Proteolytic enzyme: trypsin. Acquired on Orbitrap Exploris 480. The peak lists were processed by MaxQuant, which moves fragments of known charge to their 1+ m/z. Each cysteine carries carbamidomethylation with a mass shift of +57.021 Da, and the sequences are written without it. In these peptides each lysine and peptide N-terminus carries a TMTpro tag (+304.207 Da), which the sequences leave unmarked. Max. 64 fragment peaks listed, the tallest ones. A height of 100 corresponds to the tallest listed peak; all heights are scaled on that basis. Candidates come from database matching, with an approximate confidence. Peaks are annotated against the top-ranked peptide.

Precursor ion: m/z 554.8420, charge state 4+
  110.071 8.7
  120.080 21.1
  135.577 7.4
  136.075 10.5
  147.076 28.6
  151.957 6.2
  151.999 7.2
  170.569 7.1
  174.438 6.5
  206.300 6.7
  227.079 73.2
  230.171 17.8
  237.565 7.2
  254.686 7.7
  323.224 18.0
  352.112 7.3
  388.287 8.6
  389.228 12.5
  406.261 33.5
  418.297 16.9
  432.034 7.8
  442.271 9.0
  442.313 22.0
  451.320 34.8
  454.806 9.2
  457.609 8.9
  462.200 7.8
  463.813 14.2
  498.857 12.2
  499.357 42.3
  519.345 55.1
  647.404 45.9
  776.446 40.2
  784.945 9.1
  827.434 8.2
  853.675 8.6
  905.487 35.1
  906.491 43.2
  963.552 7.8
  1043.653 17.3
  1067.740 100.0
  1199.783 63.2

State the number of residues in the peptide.
Peptide length = 11 residues.

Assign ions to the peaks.
406.261 -> b1; 442.313 -> y2(2+); 451.320 -> y1; 498.857 -> y3(2+); 519.345 -> b2; 647.404 -> b3; 776.446 -> b4; 905.487 -> b5; 1067.740 -> y4

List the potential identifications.
TLQEELMALKK
Confidence: almost certain, 99%

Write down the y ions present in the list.
y1, y2, y3 and y4.